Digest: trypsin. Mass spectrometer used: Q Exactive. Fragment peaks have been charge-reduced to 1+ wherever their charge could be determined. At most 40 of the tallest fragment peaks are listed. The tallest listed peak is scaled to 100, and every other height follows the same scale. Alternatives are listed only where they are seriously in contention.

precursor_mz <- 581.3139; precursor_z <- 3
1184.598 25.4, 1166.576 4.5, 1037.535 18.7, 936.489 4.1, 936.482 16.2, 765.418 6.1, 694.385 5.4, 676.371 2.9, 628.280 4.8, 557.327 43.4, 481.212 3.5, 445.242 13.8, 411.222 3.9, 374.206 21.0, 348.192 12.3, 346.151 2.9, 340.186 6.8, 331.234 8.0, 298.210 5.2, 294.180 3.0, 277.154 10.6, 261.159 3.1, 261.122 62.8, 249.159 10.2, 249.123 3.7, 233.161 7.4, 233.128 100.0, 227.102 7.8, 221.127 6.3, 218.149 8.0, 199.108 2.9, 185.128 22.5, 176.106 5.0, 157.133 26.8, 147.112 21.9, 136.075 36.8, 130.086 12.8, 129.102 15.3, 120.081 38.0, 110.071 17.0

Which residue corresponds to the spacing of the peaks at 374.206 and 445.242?
For a gap of 71.036, the match is alanine (A), with residue mass 71.037.

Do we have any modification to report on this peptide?
No.

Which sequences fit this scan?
{"PYLAIFTGNAHPELAK": "99%"}

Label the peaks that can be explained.
147.112 (y1 +K), 218.149 (y2 +A), 331.234 (y3 +L), 557.327 (y5 +PE), 694.385 (y6 +H), 765.418 (y7 +A), 936.489 (y9 +GN), 1037.535 (y10 +T), 1184.598 (y11 +F), 261.122 (b2 +PY), 374.206 (b3 +L), 445.242 (b4 +A), 129.102 (y1-H2O), 130.086 (y1-NH3), 676.371 (y6-H2O), 233.128 (a2), 157.133 (int(LA-CO)), 185.128 (int(LA)), 199.108 (int(PE-CO)), 221.127 (int(FT-CO)), 227.102 (int(PE)), 249.123 (int(FT)), 249.159 (int(YL-CO)), 261.159 (int(IF)), 277.154 (int(YL)), 298.210 (int(LAI)), 340.186 (int(PEL)), 348.192 (int(YLA)), 411.222 (int(PELA)), 110.071 (Imm-H), 120.081 (Imm-F), 136.075 (Imm-Y)

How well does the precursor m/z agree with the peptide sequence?
Error 0.0 ppm vs. calculated m/z 581.3139.

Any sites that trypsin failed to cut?
None were missed.

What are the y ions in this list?
y1, y2, y3, y5, y6, y7, y9, y10 and y11.